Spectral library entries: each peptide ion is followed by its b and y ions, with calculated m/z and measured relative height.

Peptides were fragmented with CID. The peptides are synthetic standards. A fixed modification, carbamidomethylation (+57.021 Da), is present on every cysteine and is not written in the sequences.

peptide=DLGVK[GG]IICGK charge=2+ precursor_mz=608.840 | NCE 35
204.134 6 = y2
229.118 10 = b2
286.140 19 = b3
364.165 33 = y3
385.208 11 = b4
416.739 15 = y6²⁺
466.273 15 = y7²⁺
477.249 26 = y4
494.784 100 = y8²⁺
551.326 25 = y9²⁺
590.333 32 = y5
627.346 8 = b5
740.430 13 = b6
832.471 64 = y6
853.514 21 = b7
931.539 3 = y7
988.561 15 = y8
1013.545 13 = b8
1070.566 2 = b9

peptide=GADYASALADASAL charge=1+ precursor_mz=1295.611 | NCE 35
478.193 1 = b5
547.272 2 = y6
565.225 1 = b6
636.262 4 = b7
660.356 7 = y7
731.393 14 = y8
749.346 17 = b8
818.425 6 = y9
820.384 22 = b9
889.463 21 = y10
935.411 19 = b10
1006.448 64 = b11
1093.480 61 = b12
1164.517 100 = b13

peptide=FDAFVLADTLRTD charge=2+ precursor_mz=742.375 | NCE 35
235.092 13 = y2
263.103 5 = b2
334.140 13 = b3
391.194 34 = y3
481.208 13 = b4
502.275 5 = y9²⁺
504.278 18 = y4
575.809 6 = y10²⁺
580.277 39 = b5
605.325 29 = y5
611.327 30 = y11²⁺
625.332 100 = b11²⁺
668.841 6 = y12²⁺
675.856 35 = b12²⁺
693.361 43 = b6
720.352 50 = y6
764.398 24 = b7
791.389 63 = y7
879.425 11 = b8
904.473 88 = y8
980.472 12 = b9
1003.542 33 = y9
1093.556 18 = b10
1150.610 9 = y10
1221.647 4 = y11
1249.658 57 = b11

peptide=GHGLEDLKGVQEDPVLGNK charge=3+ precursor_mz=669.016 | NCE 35
195.088 4 = b2
261.156 2 = y2
318.177 4 = y3
361.677 2 = b7²⁺
365.193 4 = b4
425.725 4 = b8²⁺
431.261 4 = y4
494.236 4 = b5
500.259 7 = y9²⁺
503.769 4 = b10²⁺
567.799 7 = b11²⁺
609.263 15 = b6
627.382 41 = y6
632.320 7 = b12²⁺
642.351 7 = y12²⁺
689.833 20 = b13²⁺
698.893 28 = y13²⁺
722.347 17 = b7
742.409 9 = y7
756.407 9 = y14²⁺
787.894 4 = b15²⁺
820.928 7 = y15²⁺
844.436 2 = b16²⁺
850.442 4 = b8
871.452 13 = y8
872.947 2 = b17²⁺
877.470 4 = y16²⁺
905.981 100 = y17²⁺
907.463 2 = b9
929.968 2 = b18²⁺
999.511 7 = y9
1155.600 9 = y11